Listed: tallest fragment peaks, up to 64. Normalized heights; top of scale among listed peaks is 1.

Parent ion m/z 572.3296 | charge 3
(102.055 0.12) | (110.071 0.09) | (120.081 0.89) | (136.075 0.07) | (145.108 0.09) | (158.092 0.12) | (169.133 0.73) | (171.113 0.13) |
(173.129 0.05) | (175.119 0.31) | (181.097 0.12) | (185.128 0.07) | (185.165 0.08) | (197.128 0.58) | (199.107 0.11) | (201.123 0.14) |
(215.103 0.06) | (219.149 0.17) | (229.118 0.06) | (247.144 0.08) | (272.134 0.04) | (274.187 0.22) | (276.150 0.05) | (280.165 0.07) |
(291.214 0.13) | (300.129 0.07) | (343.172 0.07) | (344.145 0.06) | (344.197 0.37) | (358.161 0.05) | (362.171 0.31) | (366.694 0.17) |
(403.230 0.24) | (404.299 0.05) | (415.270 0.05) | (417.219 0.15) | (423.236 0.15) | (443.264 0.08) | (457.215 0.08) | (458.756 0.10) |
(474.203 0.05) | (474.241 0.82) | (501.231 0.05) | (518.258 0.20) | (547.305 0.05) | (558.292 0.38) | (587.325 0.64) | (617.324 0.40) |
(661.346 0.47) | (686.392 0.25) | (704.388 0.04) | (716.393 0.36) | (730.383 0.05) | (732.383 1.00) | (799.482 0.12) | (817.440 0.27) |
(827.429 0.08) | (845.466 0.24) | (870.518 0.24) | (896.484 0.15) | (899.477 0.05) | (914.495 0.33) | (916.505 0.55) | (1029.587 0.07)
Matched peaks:
145.108 tag ion
158.092 y1-NH3
175.119 y1
276.150 b1
343.172 y4-NH3
417.219 y5
457.215 y6-NH3
474.241 y6
547.305 b4
587.325 y7
661.346 b5
686.392 y8
704.388 a6
732.383 b6
799.482 y9
845.466 b7
870.518 y10
899.477 b8-NH3
916.505 b8
1029.587 b9
Sequences that fit:
1. [+144.1021]-MLTGNAIALVLGGGGAR (very high, 99%)
Modifications: an iTRAQ 4-plex tag on the N-terminus
Chemical formula: C71[13C]3H131N22[15N]O21S
Calculated mass: 1713.9682 Da
Explained intensity: 40%
Bond coverage: 11 of 16
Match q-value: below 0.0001
Measured neutral mass: 1713.967 Da
Order not shown by the fragments: L2-G4, G13-A16

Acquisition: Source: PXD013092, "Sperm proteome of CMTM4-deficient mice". Organism of origin: Mus musculus. Recorded for this sample: material: sperm; itraq mix: Cmtm4 knockout and wild type. Enzyme: trypsin. Instrument for these spectra: Q Exactive.